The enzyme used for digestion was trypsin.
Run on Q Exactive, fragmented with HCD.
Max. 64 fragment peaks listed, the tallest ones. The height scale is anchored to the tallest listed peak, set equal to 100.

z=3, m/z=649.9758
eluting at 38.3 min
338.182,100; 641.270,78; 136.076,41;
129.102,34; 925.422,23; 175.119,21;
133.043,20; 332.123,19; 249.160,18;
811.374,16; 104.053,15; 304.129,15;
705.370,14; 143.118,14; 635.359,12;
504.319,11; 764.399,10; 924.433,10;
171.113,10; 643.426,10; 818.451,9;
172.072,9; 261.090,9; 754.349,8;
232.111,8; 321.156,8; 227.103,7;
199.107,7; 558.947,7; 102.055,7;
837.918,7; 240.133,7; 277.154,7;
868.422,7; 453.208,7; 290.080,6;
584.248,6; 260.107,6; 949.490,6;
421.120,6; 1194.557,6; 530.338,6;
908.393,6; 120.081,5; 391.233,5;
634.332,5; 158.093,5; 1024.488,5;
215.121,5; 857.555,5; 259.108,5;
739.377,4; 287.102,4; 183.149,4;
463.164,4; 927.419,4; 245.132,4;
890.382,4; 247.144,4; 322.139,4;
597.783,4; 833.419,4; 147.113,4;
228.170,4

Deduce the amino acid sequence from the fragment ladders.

The precursor ion (m/z 649.9758, charge 3+) has a neutral mass of 1946.906 Da.

y-ion series, C-terminus onward, starting at 19.018 (water plus a proton):
y1 175.119: +156.101 = R
y2 338.182: +163.063 = Y
y3 453.208: +115.026 = D
y4 584.248: +131.040 = M
y5 641.270: +57.022 = G
y6 754.349: +113.079 = L/I
y7 811.374: +57.025 = G
y8 925.422: +114.048 = N
y9 1024.488: +99.066 = V
Step from the final y ion to the whole peptide (MH+): 923.42 = an unassigned stretch

b ions: N-terminus first, starting mass one proton (1.007):
b2 228.170: +227.163 = tentatively K + V, order unknown
b3 391.233: +163.063 = Y
b4 504.319: +113.086 = L/I
b5 635.359: +131.040 = M
b6 764.399: +129.040 = E
b7 924.433: +160.034 = C(+57.02)
b(n) 1194.557: +270.124 = an unassigned stretch

These singly charged ions give only part of the sequence: {227.163}YLMEC(+57.02)VNGLGMDYR. Mass does not tell L from I, so L stands for either.

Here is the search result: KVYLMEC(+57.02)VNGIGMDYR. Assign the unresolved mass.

227.163 Da is KV, whose residues add up to 227.163.
Its calculated mass is 1946.905 Da, and the precursor gives 1946.906.

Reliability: 0.99
Annotated peaks: y2 = 338.18; y5 = 641.27; imm(Y) = 136.08; y8 = 925.42; y1 = 175.12; imm(C(cam)) = 133.04; internal-YL-CO = 249.16; y7 = 811.37; imm(M) = 104.05; internal-GI-CO = 143.12; b5 = 635.36; b4 = 504.32; b6 = 764.40; b7 = 924.43; internal-GI = 171.11; internal-NG = 172.07; internal-ME = 261.09; y6 = 754.35; internal-C(+57.02)V-CO = 232.11; y2-NH3 = 321.16; imm(E) = 102.06; internal-YL = 277.15; y3 = 453.21; internal-EC(+57.02) = 290.08; y4 = 584.25; internal-C(+57.02)V = 260.11; internal-MEC(+57.02) = 421.12; b10 = 1194.56; y8-NH3 = 908.39; b3 = 391.23; y1-NH3 = 158.09; y9 = 1024.49; internal-LM = 245.13; b10 2+ = 597.78; b2 = 228.17